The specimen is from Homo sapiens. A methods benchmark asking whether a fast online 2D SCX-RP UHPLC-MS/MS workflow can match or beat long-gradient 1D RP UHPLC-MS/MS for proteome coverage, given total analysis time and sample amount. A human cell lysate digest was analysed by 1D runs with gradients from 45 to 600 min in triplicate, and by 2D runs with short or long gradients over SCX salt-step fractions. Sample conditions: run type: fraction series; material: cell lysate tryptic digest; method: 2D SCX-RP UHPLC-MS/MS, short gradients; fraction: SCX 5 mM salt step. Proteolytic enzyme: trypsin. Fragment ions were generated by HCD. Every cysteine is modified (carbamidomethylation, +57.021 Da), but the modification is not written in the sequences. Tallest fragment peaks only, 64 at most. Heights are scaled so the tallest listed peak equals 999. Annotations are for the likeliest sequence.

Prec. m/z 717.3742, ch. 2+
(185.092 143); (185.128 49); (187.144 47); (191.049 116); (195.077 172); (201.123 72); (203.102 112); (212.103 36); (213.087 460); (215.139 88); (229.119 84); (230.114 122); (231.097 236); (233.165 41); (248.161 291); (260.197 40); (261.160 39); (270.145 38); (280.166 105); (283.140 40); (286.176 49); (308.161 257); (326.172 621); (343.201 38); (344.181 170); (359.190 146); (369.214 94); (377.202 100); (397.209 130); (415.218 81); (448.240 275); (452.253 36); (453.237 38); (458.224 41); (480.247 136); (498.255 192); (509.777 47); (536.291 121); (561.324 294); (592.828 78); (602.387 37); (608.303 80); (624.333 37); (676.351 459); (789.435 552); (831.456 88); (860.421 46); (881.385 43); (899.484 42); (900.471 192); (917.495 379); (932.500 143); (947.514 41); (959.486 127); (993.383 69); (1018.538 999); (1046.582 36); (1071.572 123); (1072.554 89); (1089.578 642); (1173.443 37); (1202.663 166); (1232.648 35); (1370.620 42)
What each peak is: 185.128 internal LA | 187.144 internal TL-28 | 201.123 internal LD-28 | 203.102 a2 | 212.103 internal TQ-18 | 213.087 b2-18 | 215.139 internal TL | 229.119 internal LD | 230.114 internal TQ | 231.097 b2 | 248.161 y2 | 286.176 internal TLA | 326.172 b3-18 | 344.181 b3 | 359.190 y3-18 | 377.202 y3 | 397.209 b4-18 | 415.218 b4 | 448.240 y4 | 458.224 internal TQLD | 498.255 b5-18 | 509.777 y9^2 | 536.291 y10-18^2 | 561.324 y5 | 592.828 y11-18^2 | 676.351 y6 | 789.435 y7 | 899.484 y8-18 | 900.471 y8-17 | 917.495 y8 | 1018.538 y9 | 1071.572 y10-18 | 1072.554 y10-17 | 1089.578 y10 | 1202.663 y11
Likeliest peptide: ETLATQLDLAETK via the M+1 peak - good
Cleavages seen: 10 of 12
From protein: Rho-associated protein kinase 1 (ROCK1, Q13464)
Organism: Homo sapiens
Observed mass: 1432.734 Da (M+1 peak)
Stretches of unproven order: E1-T2, T12-K13